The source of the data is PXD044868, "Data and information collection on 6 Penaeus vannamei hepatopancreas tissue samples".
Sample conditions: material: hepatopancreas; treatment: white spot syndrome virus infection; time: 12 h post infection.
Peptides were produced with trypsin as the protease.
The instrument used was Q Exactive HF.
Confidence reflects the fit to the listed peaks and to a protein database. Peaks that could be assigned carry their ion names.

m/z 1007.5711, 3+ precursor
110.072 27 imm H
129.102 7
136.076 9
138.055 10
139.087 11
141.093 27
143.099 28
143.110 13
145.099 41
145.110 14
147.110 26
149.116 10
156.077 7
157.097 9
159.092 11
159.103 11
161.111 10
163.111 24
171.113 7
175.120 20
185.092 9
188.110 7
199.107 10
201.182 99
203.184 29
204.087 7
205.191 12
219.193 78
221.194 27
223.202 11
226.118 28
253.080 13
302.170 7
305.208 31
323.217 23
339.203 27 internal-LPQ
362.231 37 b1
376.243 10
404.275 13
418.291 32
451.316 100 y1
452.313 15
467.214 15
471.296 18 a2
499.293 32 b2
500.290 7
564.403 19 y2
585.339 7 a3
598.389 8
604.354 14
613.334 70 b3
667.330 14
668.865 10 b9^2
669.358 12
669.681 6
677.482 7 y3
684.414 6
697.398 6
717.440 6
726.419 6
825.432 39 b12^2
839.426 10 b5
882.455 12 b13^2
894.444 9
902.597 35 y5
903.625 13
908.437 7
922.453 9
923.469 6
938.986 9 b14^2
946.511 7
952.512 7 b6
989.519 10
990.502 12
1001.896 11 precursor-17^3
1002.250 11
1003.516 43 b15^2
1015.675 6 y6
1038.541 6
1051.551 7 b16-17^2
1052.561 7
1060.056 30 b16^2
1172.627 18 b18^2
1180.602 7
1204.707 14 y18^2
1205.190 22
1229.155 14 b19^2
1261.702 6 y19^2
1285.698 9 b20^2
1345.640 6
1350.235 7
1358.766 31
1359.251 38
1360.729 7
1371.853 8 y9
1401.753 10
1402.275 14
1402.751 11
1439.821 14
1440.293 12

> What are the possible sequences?
1. [+304.2054]-GHNPEIVERPTDNIELPQLIK[+304.2054]: high, 99%

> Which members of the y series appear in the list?
y1, y2, y3, y5, y6, y9, y18 and y19.